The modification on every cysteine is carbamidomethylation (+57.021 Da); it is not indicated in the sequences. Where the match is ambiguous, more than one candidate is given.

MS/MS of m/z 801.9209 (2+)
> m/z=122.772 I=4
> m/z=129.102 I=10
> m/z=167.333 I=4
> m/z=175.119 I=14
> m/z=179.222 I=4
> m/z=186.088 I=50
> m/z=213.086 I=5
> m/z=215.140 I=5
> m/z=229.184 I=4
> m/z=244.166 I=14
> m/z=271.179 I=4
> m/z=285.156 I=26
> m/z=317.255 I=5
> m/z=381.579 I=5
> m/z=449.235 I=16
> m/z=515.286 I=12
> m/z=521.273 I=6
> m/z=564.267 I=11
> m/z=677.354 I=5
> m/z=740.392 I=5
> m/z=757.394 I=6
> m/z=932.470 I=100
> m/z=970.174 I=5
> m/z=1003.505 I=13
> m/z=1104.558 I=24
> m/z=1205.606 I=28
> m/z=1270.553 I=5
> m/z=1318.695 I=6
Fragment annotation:
- 129.102: y1-H2O
- 186.088: b2
- 215.140: internal LT
- 285.156: b3
- 449.235: y4
- 564.267: y5
- 677.354: y6
- 932.470: y9
- 1003.505: y10
- 1104.558: y11
- 1205.606: y12
- 1318.695: y13
First choice: GQVLTTAPGTIDSNTK (99%)
PTMs: none
Calculated mass: 1601.8261 Da
Intensity explained: 74%
Protein's organism: Enterobacter cloacae
Precursor neutral mass: 1601.827 Da

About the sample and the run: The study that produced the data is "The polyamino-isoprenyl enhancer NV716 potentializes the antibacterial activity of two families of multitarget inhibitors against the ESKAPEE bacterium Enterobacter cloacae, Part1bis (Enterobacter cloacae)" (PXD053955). The sample is from Enterobacter cloacae. Proteolysis was carried out with trypsin. The spectra were recorded on Q Exactive Plus. Charge deconvolution was applied to those fragments whose charge was readable.